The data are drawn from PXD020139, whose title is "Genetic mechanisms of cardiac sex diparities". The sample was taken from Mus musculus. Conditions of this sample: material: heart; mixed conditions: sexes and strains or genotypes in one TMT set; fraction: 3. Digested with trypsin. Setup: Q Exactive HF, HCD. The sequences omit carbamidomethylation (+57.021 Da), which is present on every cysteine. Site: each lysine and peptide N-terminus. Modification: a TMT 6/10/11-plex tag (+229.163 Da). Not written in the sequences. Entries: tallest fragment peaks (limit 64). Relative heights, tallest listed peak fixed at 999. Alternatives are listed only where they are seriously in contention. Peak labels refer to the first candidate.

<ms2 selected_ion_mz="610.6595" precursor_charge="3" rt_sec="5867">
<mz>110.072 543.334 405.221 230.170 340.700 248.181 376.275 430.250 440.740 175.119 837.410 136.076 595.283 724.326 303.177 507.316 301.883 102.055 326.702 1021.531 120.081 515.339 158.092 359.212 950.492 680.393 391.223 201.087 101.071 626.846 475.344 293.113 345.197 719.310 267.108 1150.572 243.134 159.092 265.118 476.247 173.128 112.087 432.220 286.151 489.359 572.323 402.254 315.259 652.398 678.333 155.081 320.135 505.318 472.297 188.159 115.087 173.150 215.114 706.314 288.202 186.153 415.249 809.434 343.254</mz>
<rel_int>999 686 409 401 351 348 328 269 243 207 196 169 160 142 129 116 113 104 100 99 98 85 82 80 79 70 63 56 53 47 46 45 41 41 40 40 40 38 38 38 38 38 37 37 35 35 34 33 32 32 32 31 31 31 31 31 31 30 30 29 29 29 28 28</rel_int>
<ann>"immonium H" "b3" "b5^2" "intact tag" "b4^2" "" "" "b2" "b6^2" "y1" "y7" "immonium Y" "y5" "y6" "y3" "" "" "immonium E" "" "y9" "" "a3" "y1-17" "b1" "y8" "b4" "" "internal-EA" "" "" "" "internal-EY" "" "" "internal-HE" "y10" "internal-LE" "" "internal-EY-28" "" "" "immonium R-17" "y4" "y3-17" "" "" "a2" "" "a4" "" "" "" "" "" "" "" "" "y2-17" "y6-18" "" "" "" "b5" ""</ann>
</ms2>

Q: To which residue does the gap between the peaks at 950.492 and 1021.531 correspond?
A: Difference 71.039, in line with alanine (A) (residue mass 71.037).

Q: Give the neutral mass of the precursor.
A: 1828.957 Da; that is (m/z − 1.00728) times 3.

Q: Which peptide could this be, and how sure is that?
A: EALHEALLEYEAGR
Probability correct: 0.99